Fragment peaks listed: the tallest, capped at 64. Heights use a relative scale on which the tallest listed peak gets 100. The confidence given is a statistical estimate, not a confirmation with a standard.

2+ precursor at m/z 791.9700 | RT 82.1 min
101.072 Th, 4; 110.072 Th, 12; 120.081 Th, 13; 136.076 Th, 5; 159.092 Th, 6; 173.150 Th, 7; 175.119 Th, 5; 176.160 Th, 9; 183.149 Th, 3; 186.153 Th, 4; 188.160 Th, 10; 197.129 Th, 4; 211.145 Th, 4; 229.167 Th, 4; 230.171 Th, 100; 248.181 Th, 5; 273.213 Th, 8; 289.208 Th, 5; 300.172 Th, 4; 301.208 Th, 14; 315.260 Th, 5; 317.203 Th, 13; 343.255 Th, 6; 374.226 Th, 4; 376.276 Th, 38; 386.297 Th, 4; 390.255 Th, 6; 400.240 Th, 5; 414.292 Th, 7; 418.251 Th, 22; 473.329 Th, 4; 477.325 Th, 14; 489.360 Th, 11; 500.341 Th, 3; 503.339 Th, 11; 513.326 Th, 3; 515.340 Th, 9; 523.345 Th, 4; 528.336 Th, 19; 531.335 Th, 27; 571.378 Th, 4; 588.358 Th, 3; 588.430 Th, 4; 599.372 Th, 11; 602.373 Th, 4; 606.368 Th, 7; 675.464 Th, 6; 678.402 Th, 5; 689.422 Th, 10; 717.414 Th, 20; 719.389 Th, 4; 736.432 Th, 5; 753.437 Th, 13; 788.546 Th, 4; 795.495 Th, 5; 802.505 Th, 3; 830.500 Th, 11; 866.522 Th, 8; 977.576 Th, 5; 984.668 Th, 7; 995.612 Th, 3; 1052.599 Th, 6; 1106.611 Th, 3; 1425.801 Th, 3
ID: [+229.1629]-STLWLFETK[+229.1629]
Estimated confidence: almost certain, 99%
Next best: nothing close
Modified residues: a TMT 6/10/11-plex tag on the N-terminus and a TMT 6/10/11-plex tag on K9; Formula: C70[13C]8H121N13[15N]2O19; Bonds covered: 8 of 8; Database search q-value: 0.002; Source protein: Xin actin-binding repeat-containing protein 1 (Xirp1, O70373); Protein positions: 380-388; Species: Mus musculus; Neutral mass: 1581.925 Da; Order not fixed by the main ion series: none
Fragment annotation: 376.28 -> y1 +K[+229.1629], 477.33 -> y2 +T, 606.37 -> y3 +E, 753.44 -> y4 +F, 866.52 -> y5 +L, 1052.60 -> y6 +W, 317.20 -> b1 +[+229.1629]-S, 418.25 -> b2 +T, 531.34 -> b3 +L, 717.41 -> b4 +W, 830.50 -> b5 +L, 977.58 -> b6 +F, 1106.61 -> b7 +E, 588.36 -> y3-H2O, 400.24 -> b2-H2O, 513.33 -> b3-H2O, 289.21 -> a1, 390.26 -> a2, 503.34 -> a3, 689.42 -> a4, 802.51 -> a5, 300.17 -> internal-LW, 120.08 -> immonium F, 159.09 -> immonium W, 230.17 -> tag ion

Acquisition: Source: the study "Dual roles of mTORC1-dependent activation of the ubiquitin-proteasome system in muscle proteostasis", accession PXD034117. The sample comes from Mus musculus. Protease for the digest: trypsin. Data acquired on Q Exactive HF.